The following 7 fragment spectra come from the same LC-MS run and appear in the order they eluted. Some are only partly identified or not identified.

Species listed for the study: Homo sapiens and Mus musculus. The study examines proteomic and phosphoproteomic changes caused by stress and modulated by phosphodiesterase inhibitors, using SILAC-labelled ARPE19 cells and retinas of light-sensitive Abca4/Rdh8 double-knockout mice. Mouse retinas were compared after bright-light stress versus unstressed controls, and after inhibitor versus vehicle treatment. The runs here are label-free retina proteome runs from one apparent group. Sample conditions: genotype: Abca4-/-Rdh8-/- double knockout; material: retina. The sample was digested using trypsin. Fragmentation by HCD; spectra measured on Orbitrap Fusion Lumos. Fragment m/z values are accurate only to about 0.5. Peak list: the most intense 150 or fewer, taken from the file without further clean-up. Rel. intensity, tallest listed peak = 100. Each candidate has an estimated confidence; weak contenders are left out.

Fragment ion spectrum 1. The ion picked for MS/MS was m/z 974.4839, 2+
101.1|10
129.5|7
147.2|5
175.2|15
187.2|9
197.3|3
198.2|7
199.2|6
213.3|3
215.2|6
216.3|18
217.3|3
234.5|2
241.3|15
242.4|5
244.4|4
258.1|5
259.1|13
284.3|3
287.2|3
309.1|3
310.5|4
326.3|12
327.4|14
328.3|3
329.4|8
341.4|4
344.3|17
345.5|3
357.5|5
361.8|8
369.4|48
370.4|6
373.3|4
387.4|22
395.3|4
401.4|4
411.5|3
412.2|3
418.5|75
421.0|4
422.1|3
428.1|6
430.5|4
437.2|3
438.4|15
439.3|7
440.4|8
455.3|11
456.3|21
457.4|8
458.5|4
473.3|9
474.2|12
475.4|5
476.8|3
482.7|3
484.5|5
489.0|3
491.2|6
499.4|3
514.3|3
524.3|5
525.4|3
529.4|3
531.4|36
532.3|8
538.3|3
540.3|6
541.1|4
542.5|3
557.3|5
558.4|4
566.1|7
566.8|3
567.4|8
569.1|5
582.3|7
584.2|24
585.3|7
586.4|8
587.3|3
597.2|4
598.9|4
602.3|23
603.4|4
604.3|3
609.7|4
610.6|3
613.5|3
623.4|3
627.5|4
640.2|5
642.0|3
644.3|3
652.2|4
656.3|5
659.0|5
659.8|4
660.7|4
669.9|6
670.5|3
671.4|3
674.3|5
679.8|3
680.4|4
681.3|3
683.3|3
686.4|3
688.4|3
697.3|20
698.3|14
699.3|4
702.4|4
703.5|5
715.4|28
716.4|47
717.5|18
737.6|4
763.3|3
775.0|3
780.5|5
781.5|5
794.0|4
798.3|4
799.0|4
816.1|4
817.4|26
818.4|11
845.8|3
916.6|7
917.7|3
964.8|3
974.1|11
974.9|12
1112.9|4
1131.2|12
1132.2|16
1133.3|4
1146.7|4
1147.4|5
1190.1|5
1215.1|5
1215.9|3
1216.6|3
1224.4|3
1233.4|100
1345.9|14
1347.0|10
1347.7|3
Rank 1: EEQSQITSQVTGQIGWR at M+1
Est. probability: 65%
Other contenders: EEQSQITSQ[Deamidated]VTGQIGWR (25%)
Marked peaks for the leading candidate:
y(1)	175.2
y(4)	531.4
y(6)	716.4
y(7)	817.4
y(8)	916.6
y(12)	1345.9
b(2)	259.1
b(3)	387.4
b(4)	474.2
b(5)	602.3
b(6)	715.4
y(2)-17	344.3
b(2)-18	241.3
b(3)-18	369.4
b(4)-18	456.3
b(5)-18	584.2
b(6)-18	697.3
b(3)-18 iso1	370.4
b(4)-18 iso1	457.4
y(4) iso1	532.3
b(5) iso1	603.4
y(6) iso1	717.5
y(7) iso1	818.4
y(8) iso1	917.7
y(12) iso1	1347.0

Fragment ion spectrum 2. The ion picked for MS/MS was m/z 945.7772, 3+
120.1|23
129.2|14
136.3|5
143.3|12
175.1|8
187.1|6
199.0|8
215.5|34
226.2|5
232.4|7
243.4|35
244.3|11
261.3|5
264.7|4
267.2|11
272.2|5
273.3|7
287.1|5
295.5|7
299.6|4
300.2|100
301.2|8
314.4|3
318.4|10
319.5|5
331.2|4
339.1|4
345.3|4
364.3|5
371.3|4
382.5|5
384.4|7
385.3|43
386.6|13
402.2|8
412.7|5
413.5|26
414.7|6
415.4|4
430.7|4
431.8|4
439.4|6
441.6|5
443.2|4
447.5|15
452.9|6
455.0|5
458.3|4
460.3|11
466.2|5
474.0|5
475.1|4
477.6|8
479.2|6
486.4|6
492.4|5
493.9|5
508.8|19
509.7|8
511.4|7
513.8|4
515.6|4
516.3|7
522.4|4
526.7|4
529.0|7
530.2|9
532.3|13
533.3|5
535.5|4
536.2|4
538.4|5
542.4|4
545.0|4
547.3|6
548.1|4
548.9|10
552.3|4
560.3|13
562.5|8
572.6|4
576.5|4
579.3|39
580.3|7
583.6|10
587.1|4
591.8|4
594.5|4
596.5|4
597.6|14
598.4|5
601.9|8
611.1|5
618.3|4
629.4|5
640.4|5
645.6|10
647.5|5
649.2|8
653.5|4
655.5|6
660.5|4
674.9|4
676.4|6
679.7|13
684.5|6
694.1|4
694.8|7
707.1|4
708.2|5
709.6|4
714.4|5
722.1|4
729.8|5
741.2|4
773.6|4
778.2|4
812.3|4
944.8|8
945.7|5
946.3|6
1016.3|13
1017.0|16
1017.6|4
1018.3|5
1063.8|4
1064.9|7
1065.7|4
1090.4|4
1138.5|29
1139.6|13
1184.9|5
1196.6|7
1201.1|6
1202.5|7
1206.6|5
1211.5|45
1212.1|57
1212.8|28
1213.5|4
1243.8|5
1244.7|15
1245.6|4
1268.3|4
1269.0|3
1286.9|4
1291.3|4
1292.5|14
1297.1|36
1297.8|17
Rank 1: LEGIFFSC[Carbamidomethyl]STEFN[Deamidated]TGKPPQDSPYGR
Est. probability: 35%
Other contenders: LEGIFFSC[Carbamidomethyl]STEFNTGKPPQDSPYGR at M+1 (30%); LEGIFFSC[Carbamidomethyl]STEFNTGKPPQ[Deamidated]DSPYGR (20%)
Marked peaks for the leading candidate:
y(4)	492.4
y(5)	579.3
y(8)^2	460.3
y(9)	1016.3
y(9)^2	508.8
y(20)^2	1138.5
y(21)^2	1212.1
y(23)^2	1297.1
b(2)	243.4
b(3)	300.2
b(4)	413.5
b(5)	560.3
a(4)	385.3
a(5)	532.3
imm F	120.1
imm Y	136.3
b(4) iso1	414.7
y(5) iso1	580.3

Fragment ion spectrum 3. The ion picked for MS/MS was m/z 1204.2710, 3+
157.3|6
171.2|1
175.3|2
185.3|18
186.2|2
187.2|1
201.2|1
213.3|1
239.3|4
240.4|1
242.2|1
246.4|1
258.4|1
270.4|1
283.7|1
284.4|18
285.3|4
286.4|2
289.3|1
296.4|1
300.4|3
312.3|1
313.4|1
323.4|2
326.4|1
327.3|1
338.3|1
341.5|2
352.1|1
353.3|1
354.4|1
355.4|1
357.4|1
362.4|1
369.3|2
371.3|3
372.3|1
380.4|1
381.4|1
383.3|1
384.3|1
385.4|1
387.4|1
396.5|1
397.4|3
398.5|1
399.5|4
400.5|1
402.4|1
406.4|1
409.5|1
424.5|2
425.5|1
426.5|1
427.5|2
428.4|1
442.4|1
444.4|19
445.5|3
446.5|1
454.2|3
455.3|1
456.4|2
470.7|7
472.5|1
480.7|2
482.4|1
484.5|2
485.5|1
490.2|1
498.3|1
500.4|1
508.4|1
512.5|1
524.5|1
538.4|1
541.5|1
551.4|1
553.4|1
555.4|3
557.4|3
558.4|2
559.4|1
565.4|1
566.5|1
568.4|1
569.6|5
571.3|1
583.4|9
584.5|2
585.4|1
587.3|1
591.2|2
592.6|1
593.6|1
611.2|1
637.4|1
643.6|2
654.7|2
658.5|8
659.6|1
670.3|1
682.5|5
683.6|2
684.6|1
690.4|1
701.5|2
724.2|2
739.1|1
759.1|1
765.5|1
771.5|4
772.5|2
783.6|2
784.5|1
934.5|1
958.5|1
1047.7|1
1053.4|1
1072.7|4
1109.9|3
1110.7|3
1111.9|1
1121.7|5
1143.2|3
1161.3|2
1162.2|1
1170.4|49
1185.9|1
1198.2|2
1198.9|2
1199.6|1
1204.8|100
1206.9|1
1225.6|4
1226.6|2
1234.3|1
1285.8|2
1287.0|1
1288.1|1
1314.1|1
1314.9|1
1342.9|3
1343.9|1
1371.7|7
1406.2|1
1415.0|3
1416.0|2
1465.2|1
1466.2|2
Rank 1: ALVIGEVTSGGC[Carbamidomethyl]QPPQ[Deamidated]TYHVDDTHLYITIPTAR
Est. probability: 60%
Marked peaks:
y(1)	175.3
y(4)	444.4
y(5)	557.4
y(6)	658.5
y(7)	771.5
y(9)	1047.7
y(11)	1285.8
y(19)^2	1121.7
y(20)^2	1170.4
y(21)^2	1234.3
y(23)^2	1342.9
y(25)^2	1415.0
b(2)	185.3
b(3)	284.4
b(4)	397.4
b(6)	583.4
b(7)	682.5
b(8)	783.6
a(2)	157.3
b(4) iso1	398.5
y(4) iso1	445.5
b(6) iso1	584.5
y(6) iso1	659.6
b(7) iso1	683.6
y(7) iso1	772.5
b(8) iso1	784.5
y(11) iso1	1287.0

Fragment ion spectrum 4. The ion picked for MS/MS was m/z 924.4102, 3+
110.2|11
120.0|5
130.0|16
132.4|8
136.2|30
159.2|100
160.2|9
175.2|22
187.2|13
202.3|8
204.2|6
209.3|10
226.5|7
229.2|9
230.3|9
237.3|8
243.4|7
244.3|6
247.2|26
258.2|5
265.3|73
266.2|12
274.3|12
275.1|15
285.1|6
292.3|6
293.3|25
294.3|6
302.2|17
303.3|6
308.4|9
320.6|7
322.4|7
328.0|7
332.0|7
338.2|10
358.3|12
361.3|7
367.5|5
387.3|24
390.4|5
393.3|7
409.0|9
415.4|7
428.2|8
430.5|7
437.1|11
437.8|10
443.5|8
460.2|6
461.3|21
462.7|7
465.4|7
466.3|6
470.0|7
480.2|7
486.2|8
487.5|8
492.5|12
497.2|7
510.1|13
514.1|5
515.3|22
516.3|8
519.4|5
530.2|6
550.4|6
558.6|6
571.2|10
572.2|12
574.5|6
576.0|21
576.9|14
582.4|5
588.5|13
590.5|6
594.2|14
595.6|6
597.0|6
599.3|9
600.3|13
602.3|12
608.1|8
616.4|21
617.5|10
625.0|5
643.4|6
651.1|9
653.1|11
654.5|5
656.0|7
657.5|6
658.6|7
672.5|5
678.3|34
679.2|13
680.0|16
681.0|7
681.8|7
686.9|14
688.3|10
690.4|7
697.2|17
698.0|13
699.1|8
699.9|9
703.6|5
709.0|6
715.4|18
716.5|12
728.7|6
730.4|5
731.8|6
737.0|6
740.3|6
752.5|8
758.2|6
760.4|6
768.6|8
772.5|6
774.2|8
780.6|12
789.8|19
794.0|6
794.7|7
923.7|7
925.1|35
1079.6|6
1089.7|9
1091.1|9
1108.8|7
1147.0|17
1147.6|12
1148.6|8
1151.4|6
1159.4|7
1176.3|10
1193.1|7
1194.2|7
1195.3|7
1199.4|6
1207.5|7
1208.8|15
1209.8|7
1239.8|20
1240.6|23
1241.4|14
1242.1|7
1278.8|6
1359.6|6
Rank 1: EYWDYEAHVPSWGNQDDYQ[Deamidated]LVR
Est. probability: 35%
Other contenders: EYWDYEAHVPSWGN[Deamidated]QDDYQLVR (30%); EYWDYEAHVPSWGNQ[Deamidated]DDYQLVR (15%); EYWDYEAHVPSWGNQDDYQLVR at M+1 (5%)
Marked peaks for the leading candidate:
y(1)	175.2
y(2)	274.3
y(3)	387.3
y(13)^2	789.8
y(18)^2	1089.7
y(19)^2	1147.0
b(2)	293.3
b(4)	594.2
b(19)^2	1193.1
b(3)-18	461.3
b(11)-18	1359.6
a(2)	265.3
imm H	110.2
imm Y	136.2
imm W	159.2

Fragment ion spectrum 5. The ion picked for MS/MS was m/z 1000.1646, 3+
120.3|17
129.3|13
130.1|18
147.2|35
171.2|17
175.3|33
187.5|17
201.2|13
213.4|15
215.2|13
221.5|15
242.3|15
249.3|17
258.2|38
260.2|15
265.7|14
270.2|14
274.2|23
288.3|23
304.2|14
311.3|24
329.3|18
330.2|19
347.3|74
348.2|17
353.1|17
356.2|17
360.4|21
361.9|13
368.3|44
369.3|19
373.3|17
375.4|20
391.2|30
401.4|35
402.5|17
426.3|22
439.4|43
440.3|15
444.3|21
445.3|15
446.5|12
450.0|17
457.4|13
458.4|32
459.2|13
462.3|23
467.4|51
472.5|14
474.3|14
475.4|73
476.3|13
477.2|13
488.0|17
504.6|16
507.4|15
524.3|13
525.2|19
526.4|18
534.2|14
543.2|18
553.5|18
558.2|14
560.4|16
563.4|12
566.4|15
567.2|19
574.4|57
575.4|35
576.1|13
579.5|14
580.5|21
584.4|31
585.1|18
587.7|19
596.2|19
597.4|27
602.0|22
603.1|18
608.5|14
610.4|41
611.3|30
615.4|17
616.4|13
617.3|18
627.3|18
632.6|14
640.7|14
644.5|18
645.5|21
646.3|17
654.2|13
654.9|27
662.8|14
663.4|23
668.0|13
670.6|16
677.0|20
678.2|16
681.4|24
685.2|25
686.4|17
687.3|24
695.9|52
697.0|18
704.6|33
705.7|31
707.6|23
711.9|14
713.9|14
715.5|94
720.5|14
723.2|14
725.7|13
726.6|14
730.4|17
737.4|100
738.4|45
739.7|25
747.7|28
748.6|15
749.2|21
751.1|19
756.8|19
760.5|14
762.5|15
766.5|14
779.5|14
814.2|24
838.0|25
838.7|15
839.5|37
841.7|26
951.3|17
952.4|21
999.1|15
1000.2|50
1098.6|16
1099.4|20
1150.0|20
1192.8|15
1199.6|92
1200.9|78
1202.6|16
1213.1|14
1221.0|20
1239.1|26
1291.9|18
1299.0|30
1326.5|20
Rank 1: QELEQHSVDTASTSDAVTFITYVQSLK at M+1
Est. probability: 90%
Cleavages seen: 11 of 26
Order not shown by the fragments: Q1-E2, L3-T10, A11-T13, S14-V17, F19-T21
Marked peaks:
y(1)	147.2
y(2)	260.2
y(3)	347.3
y(4)	475.4
y(5)	574.4
y(6)	737.4
y(9)	1098.6
y(10)	1199.6
b(2)	258.2
b(10)^2	584.4
b(13)^2	713.9
y(3)-18	329.3
y(3)-17	330.2
y(4) iso1	476.3
y(6) iso1	738.4

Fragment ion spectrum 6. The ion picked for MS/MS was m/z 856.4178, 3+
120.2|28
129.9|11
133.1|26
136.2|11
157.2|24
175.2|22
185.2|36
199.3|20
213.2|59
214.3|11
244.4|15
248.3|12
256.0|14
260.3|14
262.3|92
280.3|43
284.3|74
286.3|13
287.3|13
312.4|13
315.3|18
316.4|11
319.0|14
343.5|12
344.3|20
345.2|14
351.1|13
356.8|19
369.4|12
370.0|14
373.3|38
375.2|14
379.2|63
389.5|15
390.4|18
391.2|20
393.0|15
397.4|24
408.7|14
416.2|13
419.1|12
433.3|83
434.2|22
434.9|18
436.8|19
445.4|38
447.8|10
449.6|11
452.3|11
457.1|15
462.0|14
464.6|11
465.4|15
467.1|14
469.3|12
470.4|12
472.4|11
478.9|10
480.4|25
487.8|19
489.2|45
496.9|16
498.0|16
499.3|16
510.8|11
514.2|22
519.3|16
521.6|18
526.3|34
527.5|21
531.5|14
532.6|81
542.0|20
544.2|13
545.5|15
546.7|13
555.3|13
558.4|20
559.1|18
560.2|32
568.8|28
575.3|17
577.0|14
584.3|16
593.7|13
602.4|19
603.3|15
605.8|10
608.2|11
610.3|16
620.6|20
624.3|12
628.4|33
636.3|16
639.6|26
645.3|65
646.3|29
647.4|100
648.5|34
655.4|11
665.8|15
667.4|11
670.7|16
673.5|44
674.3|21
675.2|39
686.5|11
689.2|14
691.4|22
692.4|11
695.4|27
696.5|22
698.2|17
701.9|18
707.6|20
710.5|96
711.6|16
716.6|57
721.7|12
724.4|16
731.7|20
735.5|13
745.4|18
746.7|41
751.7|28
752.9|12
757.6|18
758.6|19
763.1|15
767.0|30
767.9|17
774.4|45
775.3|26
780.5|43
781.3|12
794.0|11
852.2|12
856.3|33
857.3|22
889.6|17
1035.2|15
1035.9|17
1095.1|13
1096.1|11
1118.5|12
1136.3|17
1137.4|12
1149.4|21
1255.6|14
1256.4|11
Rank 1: AAHVFFTDSC[Carbamidomethyl]PDALFNELVK[Carbamyl]SR
Est. probability: 90%
Precursor error: +1.6 ppm
Cleavages seen: 15 of 21
Order not shown by the fragments: A1-H3, T7-D8, P11-D12, F15-E17
Marked peaks:
y(1)	175.2
y(2)	262.3
y(3)	433.3
y(4)	532.6
y(5)	645.3
y(12)^2	716.6
y(18)^2	1095.1
b(3)	280.3
b(4)	379.2
b(5)	526.3
b(6)	673.5
b(8)	889.6
b(8)^2	445.4
b(9)^2	489.2
b(12)^2	675.2
b(13)^2	710.5
b(14)^2	767.0
y(6) or b(7)	774.4
imm F	120.2
y(3) iso1	434.2
y(5) iso1	646.3
b(6) iso1	674.3

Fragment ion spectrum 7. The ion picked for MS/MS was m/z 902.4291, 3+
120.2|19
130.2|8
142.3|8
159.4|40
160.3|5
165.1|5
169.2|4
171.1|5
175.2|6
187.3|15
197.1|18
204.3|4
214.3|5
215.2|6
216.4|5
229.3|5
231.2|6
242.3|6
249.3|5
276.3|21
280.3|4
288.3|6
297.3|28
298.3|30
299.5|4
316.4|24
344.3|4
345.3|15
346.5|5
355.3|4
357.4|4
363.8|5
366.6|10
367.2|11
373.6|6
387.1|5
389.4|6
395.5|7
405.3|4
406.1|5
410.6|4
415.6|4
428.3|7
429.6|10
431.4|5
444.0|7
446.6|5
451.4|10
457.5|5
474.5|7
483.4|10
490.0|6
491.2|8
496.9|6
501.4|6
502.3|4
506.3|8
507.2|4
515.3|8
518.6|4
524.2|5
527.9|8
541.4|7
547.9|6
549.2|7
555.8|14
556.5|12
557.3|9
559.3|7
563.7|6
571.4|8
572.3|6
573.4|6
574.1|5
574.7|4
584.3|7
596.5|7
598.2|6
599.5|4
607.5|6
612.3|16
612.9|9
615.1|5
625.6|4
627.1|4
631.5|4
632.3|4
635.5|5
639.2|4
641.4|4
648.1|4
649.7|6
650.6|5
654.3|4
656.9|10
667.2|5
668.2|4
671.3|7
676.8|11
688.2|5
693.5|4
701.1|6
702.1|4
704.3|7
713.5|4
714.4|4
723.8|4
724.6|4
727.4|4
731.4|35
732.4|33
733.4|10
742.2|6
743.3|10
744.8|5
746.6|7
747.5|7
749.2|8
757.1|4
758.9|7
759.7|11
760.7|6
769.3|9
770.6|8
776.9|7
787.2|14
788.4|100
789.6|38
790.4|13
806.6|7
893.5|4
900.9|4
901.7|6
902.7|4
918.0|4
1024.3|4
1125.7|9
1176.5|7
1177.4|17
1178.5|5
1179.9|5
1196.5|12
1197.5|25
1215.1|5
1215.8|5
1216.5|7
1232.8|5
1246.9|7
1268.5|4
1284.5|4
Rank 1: ITGTN[Deamidated]AEVMPAQWEFQIGPC[Carbamidomethyl]EGIR
Est. probability: 95%
Precursor error: +1.1 ppm
Cleavages seen: 10 of 23
Order not shown by the fragments: I1-T2, G3-A6, E7-V8, M9-F15, P19-E21
Marked peaks:
y(1)	175.2
y(2)	288.3
y(3)	345.3
y(6)	731.4
y(7)	788.4
y(8)^2	451.4
y(9)^2	515.3
b(2)	215.2
b(6)	559.3
b(8)	787.2
b(2)-18	197.1
b(8)-18	769.3
b(12)-18	1196.5
b(4)^2 or a(2)	187.3
imm F	120.2
imm W	159.4